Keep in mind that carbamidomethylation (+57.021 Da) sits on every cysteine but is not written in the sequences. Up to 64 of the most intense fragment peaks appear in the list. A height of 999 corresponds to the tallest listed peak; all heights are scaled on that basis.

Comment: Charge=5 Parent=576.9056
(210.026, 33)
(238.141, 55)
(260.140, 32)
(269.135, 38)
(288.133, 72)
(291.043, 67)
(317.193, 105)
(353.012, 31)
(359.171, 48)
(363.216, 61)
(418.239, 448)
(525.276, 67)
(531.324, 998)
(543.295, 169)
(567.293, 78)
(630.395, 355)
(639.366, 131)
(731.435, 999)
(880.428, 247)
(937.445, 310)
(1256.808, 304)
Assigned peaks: {"a2": 260.14, "b2": 288.13, "y3": 317.19, "b3": 359.17, "y4": 418.24, "b5-H2O": 525.28, "y5": 531.32, "b5": 543.30, "y6": 630.40, "y7": 731.44}
Proposed peptides:
1. TWAALLASNGDPTRPGNAADGITVITAAR, fairly confident
PTMs: none
Precursor mass error: +0.9 ppm
Organism: Clavibacter nebraskensis
Residues whose order the peaks leave open: T1-W2, A4-L5, L6-I22, A27-R29

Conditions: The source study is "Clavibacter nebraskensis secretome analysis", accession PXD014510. The material is from Clavibacter nebraskensis NCPPB 2581. Secretomes of a highly aggressive and a weakly aggressive Clavibacter nebraskensis strain were compared after growth in host (corn) and non-host (tomato) xylem sap. The design crosses two strains with two xylem sap media, with biological replicates, analysed by bottom-up proteomics. The sample: material: bacterial secretome; strain: DOAB232 (weakly aggressive); medium: tomato xylem sap (non-host). The proteins had been digested by trypsin. The experiment used Q Exactive as its mass spectrometer.